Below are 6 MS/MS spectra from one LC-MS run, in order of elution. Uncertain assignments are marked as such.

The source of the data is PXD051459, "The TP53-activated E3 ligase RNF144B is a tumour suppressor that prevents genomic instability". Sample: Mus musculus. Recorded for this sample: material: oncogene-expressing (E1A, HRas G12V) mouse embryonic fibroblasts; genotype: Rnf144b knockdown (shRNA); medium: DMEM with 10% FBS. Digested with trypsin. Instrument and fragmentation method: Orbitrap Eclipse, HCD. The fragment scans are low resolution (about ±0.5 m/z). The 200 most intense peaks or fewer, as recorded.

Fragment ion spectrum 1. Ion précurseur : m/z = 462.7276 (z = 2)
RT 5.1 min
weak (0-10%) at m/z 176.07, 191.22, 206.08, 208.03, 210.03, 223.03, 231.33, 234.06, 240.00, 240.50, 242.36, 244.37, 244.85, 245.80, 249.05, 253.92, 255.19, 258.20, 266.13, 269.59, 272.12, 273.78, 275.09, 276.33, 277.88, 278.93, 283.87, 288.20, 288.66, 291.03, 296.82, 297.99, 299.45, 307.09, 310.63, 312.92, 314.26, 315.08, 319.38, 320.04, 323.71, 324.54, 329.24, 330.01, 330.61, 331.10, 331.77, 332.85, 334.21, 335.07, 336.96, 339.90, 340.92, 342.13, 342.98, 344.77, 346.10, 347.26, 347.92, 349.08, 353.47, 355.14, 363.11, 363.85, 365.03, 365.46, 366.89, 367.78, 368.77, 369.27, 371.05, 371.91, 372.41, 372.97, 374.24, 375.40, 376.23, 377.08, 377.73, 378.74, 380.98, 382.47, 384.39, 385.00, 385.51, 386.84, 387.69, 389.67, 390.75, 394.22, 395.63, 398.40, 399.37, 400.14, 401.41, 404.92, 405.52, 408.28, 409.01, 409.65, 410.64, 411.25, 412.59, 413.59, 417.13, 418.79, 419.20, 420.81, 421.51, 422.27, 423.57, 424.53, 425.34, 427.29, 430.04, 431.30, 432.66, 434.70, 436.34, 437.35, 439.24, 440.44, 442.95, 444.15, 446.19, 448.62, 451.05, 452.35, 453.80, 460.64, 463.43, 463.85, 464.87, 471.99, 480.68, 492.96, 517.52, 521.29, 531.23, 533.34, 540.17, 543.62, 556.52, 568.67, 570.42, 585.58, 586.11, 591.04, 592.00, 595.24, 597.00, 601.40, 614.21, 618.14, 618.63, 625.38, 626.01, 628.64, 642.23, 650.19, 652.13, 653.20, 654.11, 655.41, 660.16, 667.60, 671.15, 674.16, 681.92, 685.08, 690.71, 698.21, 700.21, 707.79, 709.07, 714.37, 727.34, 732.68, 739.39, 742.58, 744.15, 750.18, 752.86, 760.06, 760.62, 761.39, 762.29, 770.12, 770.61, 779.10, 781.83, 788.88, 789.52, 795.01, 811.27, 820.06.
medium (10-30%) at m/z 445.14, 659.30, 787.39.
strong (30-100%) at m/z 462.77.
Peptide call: HQQC(cam)VPR
Reliability: confident, 99%
Modified residues: carbamidomethylation on C4
Protein: DNA topoisomerase 2-binding protein 1 (Topbp1, Q6ZQF0)
Protein positions: 90-96
Order not shown by the fragments: C4-V5, P6-R7
Peaks accounted for:
b2-NH3 249.05
b2 266.13
y2 272.12
b3-H2O 376.23
b3-H2O iso1 377.08
parent-H2O 2+ 453.80
y4 531.23
b5 653.20
b5 iso1 654.11
y5 659.30
y5 iso1 660.16
y6 787.39

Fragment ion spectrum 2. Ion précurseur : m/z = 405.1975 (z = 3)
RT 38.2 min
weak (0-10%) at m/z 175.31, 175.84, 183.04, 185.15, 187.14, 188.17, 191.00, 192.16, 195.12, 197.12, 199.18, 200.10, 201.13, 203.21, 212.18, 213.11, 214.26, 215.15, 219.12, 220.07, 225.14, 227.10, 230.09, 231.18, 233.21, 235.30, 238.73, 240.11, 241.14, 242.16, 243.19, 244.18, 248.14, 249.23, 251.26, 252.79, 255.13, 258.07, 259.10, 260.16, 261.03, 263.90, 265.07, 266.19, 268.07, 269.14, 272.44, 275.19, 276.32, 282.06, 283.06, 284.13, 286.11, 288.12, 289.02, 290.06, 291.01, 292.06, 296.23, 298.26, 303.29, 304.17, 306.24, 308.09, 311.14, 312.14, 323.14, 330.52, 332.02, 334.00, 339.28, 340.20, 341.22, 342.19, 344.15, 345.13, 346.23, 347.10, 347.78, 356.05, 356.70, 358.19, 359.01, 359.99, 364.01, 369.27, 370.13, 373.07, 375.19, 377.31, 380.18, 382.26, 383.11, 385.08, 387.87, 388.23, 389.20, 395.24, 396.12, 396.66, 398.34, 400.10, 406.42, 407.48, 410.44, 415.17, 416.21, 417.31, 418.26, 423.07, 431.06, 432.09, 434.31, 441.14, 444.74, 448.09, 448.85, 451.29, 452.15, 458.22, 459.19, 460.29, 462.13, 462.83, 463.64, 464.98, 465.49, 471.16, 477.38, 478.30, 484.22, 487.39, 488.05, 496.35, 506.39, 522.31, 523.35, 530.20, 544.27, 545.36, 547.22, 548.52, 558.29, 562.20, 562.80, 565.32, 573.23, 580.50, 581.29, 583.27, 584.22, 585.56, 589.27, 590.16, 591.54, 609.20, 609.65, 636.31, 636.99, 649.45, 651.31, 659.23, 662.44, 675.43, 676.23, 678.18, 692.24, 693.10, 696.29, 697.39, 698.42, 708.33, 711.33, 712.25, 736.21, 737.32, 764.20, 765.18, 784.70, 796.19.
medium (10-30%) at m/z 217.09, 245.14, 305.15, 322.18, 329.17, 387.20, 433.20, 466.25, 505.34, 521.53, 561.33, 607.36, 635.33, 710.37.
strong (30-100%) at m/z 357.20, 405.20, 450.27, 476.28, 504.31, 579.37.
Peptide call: REAFMEQFR
Reliability: confident, 99%
Modified residues: none
Protein: Tubulin gamma-1 chain (Tubg1, P83887)
Protein positions: 401-409
Order not shown by the fragments: R1-A3, F8-R9
Peaks accounted for:
y2-NH3 305.15
y2 322.18
a3 329.17
b3 357.20
b3 iso1 358.19
y3-NH3 433.20
y3-NH3 iso1 434.31
y3 450.27
y3 iso1 451.29
b4 504.31
b4 iso1 505.34
y4-H2O 561.33
y4-H2O iso1 562.20
y4 579.37
y4 iso1 580.50
b5 635.33
b5 iso1 636.31
y5 710.37
y5 iso1 711.33

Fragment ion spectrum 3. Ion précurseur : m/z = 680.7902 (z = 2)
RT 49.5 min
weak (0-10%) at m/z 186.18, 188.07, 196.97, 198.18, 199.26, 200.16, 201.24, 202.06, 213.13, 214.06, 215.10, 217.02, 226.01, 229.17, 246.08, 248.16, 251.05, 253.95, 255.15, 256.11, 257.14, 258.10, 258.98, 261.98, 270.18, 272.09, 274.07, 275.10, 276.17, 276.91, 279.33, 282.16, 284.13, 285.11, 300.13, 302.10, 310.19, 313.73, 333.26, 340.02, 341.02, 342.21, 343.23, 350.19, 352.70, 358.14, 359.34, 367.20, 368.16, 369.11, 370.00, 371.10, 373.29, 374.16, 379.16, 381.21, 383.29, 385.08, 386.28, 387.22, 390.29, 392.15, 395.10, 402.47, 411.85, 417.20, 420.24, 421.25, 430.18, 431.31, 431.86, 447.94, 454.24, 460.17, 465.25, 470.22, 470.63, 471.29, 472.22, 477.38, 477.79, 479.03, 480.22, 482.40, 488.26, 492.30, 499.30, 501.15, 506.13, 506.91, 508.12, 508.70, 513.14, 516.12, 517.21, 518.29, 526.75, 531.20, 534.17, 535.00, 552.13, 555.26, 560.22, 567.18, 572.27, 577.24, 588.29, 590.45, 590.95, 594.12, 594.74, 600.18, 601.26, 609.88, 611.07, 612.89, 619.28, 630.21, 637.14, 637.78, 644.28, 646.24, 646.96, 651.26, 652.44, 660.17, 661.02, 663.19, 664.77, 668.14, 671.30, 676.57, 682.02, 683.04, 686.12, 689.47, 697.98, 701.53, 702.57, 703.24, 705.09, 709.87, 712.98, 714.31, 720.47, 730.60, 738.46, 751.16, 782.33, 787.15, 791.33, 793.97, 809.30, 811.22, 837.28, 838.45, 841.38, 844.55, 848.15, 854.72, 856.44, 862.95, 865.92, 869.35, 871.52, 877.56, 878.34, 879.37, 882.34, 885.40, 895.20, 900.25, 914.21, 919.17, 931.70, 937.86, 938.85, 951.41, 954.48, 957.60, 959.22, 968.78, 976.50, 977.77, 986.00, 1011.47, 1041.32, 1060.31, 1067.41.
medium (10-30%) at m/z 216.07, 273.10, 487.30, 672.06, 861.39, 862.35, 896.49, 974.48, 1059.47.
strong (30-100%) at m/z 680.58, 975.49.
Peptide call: WDYSATEETMK
Reliability: confident, 99%
Modified residues: none
Protein: Lariat debranching enzyme (Dbr1, Q923B1)
Protein positions: 315-325
Order not shown by the fragments: W1-D2, T9-K11
Peaks accounted for:
b2-H2O 284.13
b2 302.10
y3 379.16
b3 465.25
y4 508.12
b4 552.13
y5 637.14
parent-H2O 2+ 672.06
y6 738.46
y7 809.30
y8-H2O 878.34
y8-H2O iso1 879.37
y8 896.49
y9 1059.47
y9 iso1 1060.31

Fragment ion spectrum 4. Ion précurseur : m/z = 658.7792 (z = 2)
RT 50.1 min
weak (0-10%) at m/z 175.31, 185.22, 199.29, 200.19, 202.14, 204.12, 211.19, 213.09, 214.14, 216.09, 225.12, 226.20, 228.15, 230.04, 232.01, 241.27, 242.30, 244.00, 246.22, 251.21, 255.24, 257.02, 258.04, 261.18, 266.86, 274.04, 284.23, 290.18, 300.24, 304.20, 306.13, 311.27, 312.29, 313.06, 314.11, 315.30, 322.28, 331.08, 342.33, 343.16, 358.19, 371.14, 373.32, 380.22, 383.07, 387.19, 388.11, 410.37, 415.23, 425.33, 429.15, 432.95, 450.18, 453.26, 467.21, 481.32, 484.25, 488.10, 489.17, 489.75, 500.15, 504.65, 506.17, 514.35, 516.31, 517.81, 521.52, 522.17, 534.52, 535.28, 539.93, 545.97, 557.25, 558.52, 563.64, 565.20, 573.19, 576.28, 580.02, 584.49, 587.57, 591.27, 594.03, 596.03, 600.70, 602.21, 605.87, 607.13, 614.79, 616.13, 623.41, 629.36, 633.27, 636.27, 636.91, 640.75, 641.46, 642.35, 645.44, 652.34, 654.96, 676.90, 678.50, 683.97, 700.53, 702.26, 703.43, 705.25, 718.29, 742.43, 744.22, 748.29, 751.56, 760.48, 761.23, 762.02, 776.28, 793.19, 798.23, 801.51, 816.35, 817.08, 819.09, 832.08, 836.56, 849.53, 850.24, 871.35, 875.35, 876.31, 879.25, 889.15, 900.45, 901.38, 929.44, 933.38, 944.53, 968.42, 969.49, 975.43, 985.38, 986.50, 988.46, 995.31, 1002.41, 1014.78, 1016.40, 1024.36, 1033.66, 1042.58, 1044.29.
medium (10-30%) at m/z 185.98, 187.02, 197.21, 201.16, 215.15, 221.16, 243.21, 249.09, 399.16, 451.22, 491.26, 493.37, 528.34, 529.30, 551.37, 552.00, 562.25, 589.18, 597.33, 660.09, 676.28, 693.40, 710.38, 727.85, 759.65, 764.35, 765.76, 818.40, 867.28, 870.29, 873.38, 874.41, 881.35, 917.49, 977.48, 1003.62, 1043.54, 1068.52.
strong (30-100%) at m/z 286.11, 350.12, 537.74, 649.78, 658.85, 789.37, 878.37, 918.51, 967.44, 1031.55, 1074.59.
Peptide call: (pyro)-QHTPC(cam)LFC(cam)DR
Reliability: confident, 99%
Modified residues: cyclisation to pyroglutamate on the N-terminus, carbamidomethylation on C5 and carbamidomethylation on C8
Protein: Protein arginine N-methyltransferase 3 (Prmt3, Q922H1)
Protein positions: 44-53
Order not shown by the fragments: Q1-H2, D9-R10
Peaks accounted for:
a2 221.16
b2 249.09
y2 290.18
b3 350.12
b4-H2O 429.15
y3 450.18
y7 2+ 484.25
b5-H2O 589.18
y4 597.33
b5 607.13
parent-H2O 2+ 649.78
b6-H2O 702.26
y5 710.38
b7 867.28
y6 870.29
y6 iso1 871.35
y7 967.44
y7 iso1 968.42
y8 1068.52

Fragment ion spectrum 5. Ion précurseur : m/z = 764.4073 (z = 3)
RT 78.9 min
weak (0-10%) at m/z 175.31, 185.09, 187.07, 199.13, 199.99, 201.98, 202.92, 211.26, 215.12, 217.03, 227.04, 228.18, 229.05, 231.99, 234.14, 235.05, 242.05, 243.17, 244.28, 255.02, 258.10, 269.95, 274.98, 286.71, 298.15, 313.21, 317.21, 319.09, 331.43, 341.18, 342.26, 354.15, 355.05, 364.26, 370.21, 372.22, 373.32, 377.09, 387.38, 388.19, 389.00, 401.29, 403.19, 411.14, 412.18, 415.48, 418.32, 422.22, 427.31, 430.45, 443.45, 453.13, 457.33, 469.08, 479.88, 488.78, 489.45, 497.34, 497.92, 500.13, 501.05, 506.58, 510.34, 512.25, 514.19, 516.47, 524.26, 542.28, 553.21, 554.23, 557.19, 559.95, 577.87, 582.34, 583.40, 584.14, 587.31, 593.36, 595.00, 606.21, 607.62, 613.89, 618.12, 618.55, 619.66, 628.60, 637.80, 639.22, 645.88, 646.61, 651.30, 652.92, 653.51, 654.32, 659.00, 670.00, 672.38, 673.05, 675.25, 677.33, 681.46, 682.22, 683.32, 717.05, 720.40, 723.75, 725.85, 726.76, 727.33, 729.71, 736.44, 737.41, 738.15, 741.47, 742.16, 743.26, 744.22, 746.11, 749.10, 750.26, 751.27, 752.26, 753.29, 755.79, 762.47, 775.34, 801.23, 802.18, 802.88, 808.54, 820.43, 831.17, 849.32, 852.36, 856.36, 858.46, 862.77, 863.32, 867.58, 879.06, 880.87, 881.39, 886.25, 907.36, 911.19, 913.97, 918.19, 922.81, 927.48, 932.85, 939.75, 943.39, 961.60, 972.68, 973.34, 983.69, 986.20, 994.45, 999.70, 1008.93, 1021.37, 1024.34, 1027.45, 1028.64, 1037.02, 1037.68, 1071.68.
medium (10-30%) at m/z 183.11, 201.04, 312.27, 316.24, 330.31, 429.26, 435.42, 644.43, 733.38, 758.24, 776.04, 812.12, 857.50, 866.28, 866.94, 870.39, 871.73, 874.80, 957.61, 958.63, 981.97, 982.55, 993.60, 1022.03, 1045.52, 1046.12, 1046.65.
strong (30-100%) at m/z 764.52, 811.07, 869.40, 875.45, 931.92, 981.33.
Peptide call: WGGAMVAEPQHKEKKGAIPTR
Reliability: tentative, 55%
Alternative assignments: another sequence or form, tentative, 45%
Peaks accounted for:
b4 372.22
b10 1027.45
b10 iso1 1028.64

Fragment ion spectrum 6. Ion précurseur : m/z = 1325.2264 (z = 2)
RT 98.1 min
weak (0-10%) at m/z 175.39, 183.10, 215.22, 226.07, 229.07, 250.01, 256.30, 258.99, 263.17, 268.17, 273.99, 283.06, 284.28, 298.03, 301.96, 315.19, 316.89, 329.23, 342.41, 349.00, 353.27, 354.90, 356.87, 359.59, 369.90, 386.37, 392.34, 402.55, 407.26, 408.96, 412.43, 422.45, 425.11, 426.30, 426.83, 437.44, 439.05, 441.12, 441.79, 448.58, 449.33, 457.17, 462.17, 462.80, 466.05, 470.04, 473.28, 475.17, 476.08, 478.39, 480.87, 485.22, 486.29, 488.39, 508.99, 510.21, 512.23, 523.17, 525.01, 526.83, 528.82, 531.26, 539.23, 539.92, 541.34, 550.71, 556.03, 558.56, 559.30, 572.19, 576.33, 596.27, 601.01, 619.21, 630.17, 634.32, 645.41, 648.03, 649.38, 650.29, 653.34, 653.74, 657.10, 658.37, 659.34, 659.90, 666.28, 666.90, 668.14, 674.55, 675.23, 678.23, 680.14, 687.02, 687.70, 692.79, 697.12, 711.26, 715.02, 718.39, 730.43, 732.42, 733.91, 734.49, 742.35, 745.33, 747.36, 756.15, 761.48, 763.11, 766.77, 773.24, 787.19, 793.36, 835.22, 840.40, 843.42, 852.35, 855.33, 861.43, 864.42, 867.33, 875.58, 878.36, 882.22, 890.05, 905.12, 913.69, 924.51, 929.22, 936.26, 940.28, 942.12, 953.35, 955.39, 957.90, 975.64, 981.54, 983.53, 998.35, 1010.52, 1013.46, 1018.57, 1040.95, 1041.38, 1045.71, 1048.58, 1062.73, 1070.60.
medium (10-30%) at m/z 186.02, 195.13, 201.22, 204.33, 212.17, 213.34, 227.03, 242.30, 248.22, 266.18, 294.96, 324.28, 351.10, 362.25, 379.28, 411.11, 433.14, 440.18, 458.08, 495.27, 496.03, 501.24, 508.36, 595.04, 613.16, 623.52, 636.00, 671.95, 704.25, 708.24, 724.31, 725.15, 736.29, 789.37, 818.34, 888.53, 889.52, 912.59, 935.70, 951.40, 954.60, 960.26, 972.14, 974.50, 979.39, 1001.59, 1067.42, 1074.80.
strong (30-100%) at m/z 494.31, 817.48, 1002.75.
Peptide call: HGAIDPLLALLAVPDLSTLAC(cam)GYLR
Reliability: fairly confident, 90%
Modified residues: carbamidomethylation on C21
Protein: Importin subunit alpha-1 (Kpna2, P52293)
Protein positions: 203-227
Order not shown by the fragments: H1-G2, P6-L8, L11-C21, G22-R25
Peaks accounted for:
b2 195.13
b3-H2O 248.22
b3 266.18
b4 379.28
b5 494.31
b5 iso1 495.27
y4 508.36
b8 817.48
b8 iso1 818.34
b9 888.53
b9 iso1 889.52
b10 1001.59